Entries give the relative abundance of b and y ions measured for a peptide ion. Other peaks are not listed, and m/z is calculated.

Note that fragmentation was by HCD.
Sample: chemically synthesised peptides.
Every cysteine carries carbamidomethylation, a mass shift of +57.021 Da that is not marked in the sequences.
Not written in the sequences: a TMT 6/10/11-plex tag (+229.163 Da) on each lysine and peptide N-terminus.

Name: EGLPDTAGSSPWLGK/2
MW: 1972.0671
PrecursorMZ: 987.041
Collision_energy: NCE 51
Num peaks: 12
359.213 82 b1
376.276 11 y1
416.234 100 b2
433.297 21 y2
529.318 39 b3
546.381 10 y3
732.461 2 y4
741.398 21 b5
829.513 2 y5
842.446 3 b6
913.483 2 b7
970.504 1 b8

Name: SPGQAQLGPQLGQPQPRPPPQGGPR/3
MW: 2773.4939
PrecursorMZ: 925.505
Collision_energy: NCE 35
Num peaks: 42
175.119 13 y1
272.172 7 y2
317.202 100 b1
329.193 5 y3
354.693 4 y7++
386.215 10 y4
403.219 9 y8++
414.255 1 b2
471.276 13 b3
529.796 8 y10++
599.335 42 b4
611.326 8 y6
642.352 28 y12++
670.372 35 b5
706.381 3 y13++
708.379 13 y7
734.892 15 y14++
791.434 9 y15++
798.431 62 b6
805.432 98 y8
855.463 2 y16++
903.990 28 y17++
911.515 46 b7
932.500 65 y18++
968.536 46 b8
985.542 9 b17++
989.042 39 y19++
1053.072 22 y20++
1058.585 7 y10
1065.589 2 b9
1088.590 23 y21++
1152.620 10 y22++
1181.130 11 y23++
1193.648 9 b10
1223.661 13 b22++
1229.657 83 y24++
1283.697 7 y12
1300.698 16 b24++
1306.732 5 b11
1363.753 6 b12
1468.777 3 y14
1491.812 6 b13

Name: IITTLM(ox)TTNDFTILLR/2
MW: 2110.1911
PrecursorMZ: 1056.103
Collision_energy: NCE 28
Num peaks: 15
175.119 31 y1
288.203 13 y2
343.254 100 b1
401.287 32 y3
456.338 93 b2
557.386 47 b3
658.434 30 b4
762.487 73 y6
771.518 53 b5
918.553 26 b6
991.557 18 y8
1193.652 15 y10
1340.688 12 y11
1349.718 17 b10
1655.867 14 y14

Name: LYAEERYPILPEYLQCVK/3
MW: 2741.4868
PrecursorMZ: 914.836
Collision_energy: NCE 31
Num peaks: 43
343.254 48 b1
376.276 76 y1
382.220 6 y4++
475.344 33 y2
496.274 33 b6++
506.318 15 b2
520.294 2 y6++
577.355 11 b3
577.806 22 b7++
626.332 7 b8++
633.342 50 y8++
635.375 62 y3
682.874 35 b9++
689.884 11 y9++
706.397 48 b4
739.416 100 b10++
746.426 11 y10++
763.433 61 y4
787.943 6 b11++
835.440 17 b5
852.464 62 b12++
876.517 38 y5
933.996 54 b13++
954.534 23 y13++
990.538 50 b14++
991.541 26 b6
1019.056 55 y14++
1039.581 30 y6
1054.567 41 b15++
1083.577 10 y15++
1119.095 20 y16++
1134.582 17 b16++
1154.604 6 b7
1168.623 10 y7
1184.116 17 b17++
1200.627 61 y17++
1265.676 93 y8
1364.741 11 b9
1378.760 13 y9
1477.825 37 b10
1588.897 10 y11
1703.921 5 b12
1751.960 5 y12

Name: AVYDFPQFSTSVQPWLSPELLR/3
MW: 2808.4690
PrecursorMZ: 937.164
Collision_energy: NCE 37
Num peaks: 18
175.119 10 y1
301.207 6 b1
400.276 9 b2
401.287 8 y3
563.339 6 b3
627.382 21 y5
678.366 73 b4
714.414 31 y6
825.434 100 b5
827.499 16 y7
1013.578 11 y8
1050.546 34 b7
1110.631 76 y9
1197.614 8 b8
1238.689 13 y10
1337.758 6 y11
1424.790 7 y12
1612.869 5 y14

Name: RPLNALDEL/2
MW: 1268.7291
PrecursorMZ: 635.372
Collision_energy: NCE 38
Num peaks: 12
132.102 5 y1
355.729 9 b4++
386.271 7 b1
391.248 17 b5++
447.790 12 b6++
505.303 100 b7++
569.825 19 b8++
710.451 3 b4
781.488 5 b5
894.572 2 b6
1009.599 7 b7
1138.642 1 b8

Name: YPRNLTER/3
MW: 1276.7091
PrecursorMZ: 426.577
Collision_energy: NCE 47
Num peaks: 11
175.119 86 y1
304.162 16 y2
323.697 25 b3++
380.719 18 b4++
393.234 100 b1
405.209 27 y3
437.261 3 b5++
443.249 11 y7++
490.286 2 b2
518.293 13 y4
632.336 19 y5

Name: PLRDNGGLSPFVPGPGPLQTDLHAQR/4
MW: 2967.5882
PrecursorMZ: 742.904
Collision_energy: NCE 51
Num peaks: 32
175.119 48 y1
256.140 5 y4++
298.708 2 b3++
303.178 15 y2
356.221 18 b4++
374.215 33 y3
413.243 4 b5++
440.307 22 b2
441.753 11 b6++
470.264 72 b7++
496.264 4 y14+++
511.274 34 y4
526.806 48 b8++
570.322 78 b9++
596.408 11 b3
618.849 26 b10++
624.358 100 y5
692.383 16 b11++
711.435 11 b4
739.385 20 y6
825.478 5 b5
840.432 37 y7
867.480 11 b15++
882.500 10 b6
939.521 48 b7
968.491 29 y8
1052.605 17 b8
1081.575 17 y9
1139.637 23 b9
1178.628 10 y10
1235.649 11 y11
1383.758 5 b11

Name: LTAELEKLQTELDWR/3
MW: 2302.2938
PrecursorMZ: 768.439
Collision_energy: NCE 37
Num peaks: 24
175.119 10 y1
343.254 11 b1
361.198 100 y2
444.302 4 b2
515.339 2 b3
589.309 2 y4
622.387 10 b7++
644.382 7 b4
678.929 6 b8++
709.404 3 y9++
742.958 9 b9++
757.466 3 b5
793.482 3 b10++
819.400 2 y6
830.467 2 y11++
858.003 9 b11++
886.508 4 b6
914.545 5 b12++
947.458 3 y7
972.059 56 b13++
981.031 4 y14++
1060.542 3 y8
1065.098 3 b14++
1788.969 2 y12

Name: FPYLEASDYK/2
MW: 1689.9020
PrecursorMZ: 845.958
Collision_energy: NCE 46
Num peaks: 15
376.276 44 y1
377.239 100 b1
474.291 18 b2
539.339 76 y2
637.355 27 b3
654.366 10 y3
741.398 13 y4
750.439 9 b4
812.435 11 y5
879.481 6 b5
941.478 5 y6
1054.562 4 y7
1152.578 1 b8
1217.625 1 y8
1314.678 2 y9